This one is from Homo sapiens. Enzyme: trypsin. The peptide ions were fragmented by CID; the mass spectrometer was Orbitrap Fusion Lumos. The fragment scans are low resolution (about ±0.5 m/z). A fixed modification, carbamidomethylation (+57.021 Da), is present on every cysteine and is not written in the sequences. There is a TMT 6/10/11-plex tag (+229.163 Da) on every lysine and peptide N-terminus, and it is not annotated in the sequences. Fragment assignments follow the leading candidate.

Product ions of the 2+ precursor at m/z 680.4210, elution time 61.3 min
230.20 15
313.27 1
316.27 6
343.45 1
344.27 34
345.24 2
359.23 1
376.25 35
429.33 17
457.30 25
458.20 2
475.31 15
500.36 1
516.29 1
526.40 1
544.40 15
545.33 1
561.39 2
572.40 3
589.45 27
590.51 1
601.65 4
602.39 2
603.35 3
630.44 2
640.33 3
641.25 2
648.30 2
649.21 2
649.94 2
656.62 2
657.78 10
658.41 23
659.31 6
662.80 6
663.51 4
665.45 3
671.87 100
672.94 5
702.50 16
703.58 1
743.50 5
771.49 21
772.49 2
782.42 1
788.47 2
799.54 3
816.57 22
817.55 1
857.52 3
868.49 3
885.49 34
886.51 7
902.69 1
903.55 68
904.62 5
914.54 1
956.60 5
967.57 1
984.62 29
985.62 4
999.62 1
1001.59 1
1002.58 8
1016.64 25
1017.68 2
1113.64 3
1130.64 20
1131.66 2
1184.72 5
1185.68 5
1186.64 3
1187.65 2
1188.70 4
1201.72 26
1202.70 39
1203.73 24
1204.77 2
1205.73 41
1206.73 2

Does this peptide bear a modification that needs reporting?
None to report.

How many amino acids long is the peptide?
Length: 8 residues.

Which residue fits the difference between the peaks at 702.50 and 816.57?
Observed difference: 114.07. Matching residue: asparagine (N). Residue mass: 114.04.

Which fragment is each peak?
376.25 (y1), 475.31 (y2), 589.45 (y3), 702.50 (y4), 816.57 (y5), 903.55 (y6), 1016.64 (y7), 344.27 (b1), 457.30 (b2), 544.40 (b3), 658.41 (b4), 771.49 (b5), 885.49 (b6), 984.62 (b7), 572.40 (y3-NH3), 799.54 (y5-NH3), 640.33 (b4-H2O), 868.49 (b6-NH3), 316.27 (a1), 429.33 (a2), 743.50 (a5), 857.52 (a6), 956.60 (a7), 671.87 (precursor-H2O^2), 458.20 (b2 13C), 545.33 (b3 13C), 590.51 (y3 13C), 659.31 (b4 13C), 703.58 (y4 13C), 772.49 (b5 13C), 817.55 (y5 13C), 904.62 (y6 13C), 985.62 (b7 13C), 1017.68 (y7 13C)

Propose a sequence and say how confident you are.
NISNLNVK (confidence 0.99)

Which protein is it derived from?
Isoform 3 of Dystonin (DST, Q03001-3), residues 2327 to 2334.

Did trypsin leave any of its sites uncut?
No missed cleavages.